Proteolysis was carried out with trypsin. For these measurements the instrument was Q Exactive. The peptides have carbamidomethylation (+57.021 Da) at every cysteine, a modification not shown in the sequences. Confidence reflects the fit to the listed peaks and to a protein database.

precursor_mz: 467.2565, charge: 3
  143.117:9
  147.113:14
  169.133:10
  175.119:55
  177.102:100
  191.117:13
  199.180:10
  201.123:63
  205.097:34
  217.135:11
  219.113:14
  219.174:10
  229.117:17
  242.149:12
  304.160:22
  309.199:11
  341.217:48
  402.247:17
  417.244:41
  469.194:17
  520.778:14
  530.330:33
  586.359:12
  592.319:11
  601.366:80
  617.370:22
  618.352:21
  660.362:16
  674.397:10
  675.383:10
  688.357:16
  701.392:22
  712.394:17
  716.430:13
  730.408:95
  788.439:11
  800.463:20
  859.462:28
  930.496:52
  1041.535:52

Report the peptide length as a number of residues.
A total of 12 residues.

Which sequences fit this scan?
DLLQAAQDKLQ(+0.98)R - confident, 99%

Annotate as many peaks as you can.
- 201.123: a2
- 175.119: y1
- 930.496: y8
- 1041.535: y9-NH3
- 417.244: y3
- 859.462: y7
- 304.160: y2
- 229.117: b2
- 660.362: y5
- 520.778: y9-H2O++

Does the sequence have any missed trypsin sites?
Missed cleavages: 1; C-terminal to K9.

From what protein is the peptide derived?
Laminin subunit beta-2 (LAMB2, P55268), residues 1740 to 1751.